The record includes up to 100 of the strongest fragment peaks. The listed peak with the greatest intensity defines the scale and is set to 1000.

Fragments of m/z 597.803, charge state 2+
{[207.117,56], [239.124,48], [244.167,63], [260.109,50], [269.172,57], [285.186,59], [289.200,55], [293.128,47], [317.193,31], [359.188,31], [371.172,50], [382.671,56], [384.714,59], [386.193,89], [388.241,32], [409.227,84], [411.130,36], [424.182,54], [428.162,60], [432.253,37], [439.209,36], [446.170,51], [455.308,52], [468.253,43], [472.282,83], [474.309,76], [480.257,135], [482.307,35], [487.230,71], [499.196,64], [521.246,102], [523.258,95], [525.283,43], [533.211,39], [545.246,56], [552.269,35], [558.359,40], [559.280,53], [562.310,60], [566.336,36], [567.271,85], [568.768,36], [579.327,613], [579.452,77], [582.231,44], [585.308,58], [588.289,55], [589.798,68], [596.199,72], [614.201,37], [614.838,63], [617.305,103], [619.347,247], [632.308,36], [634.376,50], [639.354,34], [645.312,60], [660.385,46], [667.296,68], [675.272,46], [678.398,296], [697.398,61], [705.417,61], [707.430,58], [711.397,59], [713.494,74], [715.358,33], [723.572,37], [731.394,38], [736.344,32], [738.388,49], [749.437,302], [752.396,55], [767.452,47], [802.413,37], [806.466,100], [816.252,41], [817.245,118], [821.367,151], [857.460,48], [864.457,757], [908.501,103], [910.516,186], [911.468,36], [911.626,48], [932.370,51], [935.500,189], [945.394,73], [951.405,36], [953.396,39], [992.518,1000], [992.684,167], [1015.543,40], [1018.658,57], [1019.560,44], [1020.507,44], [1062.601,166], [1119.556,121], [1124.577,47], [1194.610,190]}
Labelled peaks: 409.227 -> y3, 480.257 -> y4, 579.327 -> y5, 678.398 -> y6, 749.437 -> y7, 864.457 -> y8, 935.500 -> y9, 468.253 -> y9++, 992.518 -> y10, 260.109 -> b3, 446.170 -> b5, 715.358 -> b8, 1020.507 -> b11, 562.310 -> y5-NH3, 660.385 -> y6-H2O, 428.162 -> b5-H2O, 499.196 -> b6-H2O
Proposed peptide: AMGADAVVAFSR
Probability: 0.99
Modified residues: none; Elemental formula: C51H83N15O16S; Matched intensity: 41%; Order not shown by the fragments: A1-M2, F10-S11

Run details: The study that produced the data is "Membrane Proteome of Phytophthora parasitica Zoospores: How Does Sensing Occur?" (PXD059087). The sample is from Phytophthora nicotianae. The proteins were cleaved with trypsin. The instrument was timsTOF Pro.